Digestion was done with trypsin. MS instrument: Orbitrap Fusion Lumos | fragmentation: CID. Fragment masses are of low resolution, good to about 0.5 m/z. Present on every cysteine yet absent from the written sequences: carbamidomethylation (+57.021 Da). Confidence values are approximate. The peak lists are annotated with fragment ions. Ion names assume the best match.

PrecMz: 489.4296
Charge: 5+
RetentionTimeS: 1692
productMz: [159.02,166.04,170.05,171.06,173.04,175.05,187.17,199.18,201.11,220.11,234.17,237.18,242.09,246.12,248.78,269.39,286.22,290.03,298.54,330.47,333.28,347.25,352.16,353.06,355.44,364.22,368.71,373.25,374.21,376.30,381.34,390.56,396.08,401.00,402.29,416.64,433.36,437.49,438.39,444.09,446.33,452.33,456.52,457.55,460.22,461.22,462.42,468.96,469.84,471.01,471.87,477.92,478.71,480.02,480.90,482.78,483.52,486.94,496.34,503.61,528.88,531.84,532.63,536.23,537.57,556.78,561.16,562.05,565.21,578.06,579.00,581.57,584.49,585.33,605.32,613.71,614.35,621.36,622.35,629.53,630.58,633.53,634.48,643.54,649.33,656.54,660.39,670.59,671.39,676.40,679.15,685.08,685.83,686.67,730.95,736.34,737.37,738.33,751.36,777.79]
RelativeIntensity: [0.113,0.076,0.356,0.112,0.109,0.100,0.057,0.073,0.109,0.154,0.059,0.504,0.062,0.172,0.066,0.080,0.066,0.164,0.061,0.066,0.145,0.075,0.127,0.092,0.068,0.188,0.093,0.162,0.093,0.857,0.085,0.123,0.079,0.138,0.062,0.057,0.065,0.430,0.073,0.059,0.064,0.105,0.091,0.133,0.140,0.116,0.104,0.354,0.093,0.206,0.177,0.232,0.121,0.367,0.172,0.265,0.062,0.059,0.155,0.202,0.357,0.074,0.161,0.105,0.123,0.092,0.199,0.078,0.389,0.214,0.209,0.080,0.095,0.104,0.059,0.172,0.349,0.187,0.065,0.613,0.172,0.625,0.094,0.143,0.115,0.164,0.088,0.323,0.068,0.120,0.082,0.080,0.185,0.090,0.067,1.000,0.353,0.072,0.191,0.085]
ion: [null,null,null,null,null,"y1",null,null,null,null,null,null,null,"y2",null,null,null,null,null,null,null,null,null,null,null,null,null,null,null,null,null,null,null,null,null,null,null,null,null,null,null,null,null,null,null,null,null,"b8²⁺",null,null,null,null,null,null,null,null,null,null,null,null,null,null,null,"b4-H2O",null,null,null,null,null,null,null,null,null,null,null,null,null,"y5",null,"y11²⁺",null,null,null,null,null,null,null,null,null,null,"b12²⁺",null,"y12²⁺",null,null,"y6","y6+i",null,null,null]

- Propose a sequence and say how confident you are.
  WMVHGTSHHLGLDVHDCSQAR - firm

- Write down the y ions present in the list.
  y1, y2, y5, y6, y11 and y12.